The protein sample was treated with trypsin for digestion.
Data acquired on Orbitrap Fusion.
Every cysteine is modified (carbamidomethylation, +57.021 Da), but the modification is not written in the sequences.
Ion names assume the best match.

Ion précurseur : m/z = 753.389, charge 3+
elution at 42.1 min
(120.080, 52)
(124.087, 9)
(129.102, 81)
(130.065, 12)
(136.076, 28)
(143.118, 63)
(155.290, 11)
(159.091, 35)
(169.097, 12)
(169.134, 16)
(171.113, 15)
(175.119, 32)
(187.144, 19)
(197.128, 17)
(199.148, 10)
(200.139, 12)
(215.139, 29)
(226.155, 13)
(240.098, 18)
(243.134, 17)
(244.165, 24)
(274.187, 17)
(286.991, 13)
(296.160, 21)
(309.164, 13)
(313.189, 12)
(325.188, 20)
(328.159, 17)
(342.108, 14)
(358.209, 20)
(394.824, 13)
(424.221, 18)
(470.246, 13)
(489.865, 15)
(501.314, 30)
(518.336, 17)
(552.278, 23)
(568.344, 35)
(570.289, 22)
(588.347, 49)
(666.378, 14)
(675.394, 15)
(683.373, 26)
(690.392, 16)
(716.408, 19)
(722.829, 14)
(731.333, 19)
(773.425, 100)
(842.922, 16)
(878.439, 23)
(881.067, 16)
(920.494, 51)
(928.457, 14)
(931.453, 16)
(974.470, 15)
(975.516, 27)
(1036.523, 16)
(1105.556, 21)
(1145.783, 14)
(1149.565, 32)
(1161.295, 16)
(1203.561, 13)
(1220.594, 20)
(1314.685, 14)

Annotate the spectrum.
175.119: y1; 274.187: y2; 501.314: y4; 588.347: y5; 716.408: y6; 773.425: y7; 920.494: y8; 1149.565: y10; 1220.594: y11; 243.134: b2; 570.289: b5; 683.373: b6; 296.160: b3-H2O; 424.221: b4-H2O; 552.278: b5-H2O; 215.139: a2; 313.189: internal LAQ; 328.159: internal AQQ; 120.080: Imm-F

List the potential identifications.
ELAQQIQQVANDFGQSVQVR
ID confidence: secure

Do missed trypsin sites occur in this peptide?
No missed cleavages.

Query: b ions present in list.
b2, b5 and b6.

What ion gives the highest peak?
At m/z 773.425 the ion is y7, which denotes the last 7 residues (GQSVQVR), charge 1+.